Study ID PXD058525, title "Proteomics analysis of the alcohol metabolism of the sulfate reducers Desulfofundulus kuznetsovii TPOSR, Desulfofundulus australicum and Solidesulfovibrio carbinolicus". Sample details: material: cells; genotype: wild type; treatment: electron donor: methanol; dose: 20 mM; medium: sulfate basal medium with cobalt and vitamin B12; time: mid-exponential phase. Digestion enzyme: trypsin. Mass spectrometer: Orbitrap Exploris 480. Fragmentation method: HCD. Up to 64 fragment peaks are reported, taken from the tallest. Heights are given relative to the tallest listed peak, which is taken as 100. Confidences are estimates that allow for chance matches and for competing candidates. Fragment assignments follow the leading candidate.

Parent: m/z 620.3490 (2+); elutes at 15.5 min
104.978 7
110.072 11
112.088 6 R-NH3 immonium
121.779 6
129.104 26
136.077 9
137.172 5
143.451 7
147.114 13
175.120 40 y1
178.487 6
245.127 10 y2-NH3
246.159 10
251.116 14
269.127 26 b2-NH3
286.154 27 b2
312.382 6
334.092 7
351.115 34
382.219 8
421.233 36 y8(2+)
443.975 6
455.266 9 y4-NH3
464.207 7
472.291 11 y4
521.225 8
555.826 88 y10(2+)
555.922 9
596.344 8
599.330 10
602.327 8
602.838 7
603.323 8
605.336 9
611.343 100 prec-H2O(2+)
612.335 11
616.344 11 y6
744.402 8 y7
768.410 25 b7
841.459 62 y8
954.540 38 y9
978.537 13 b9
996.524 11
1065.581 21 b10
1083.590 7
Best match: ERLPQGSPLSR (99%)
Molecular formula: C52H90N18O17
Theoretical neutral mass: 1238.6731 Da
Error: +8.3 ppm
Explained intensity: 66%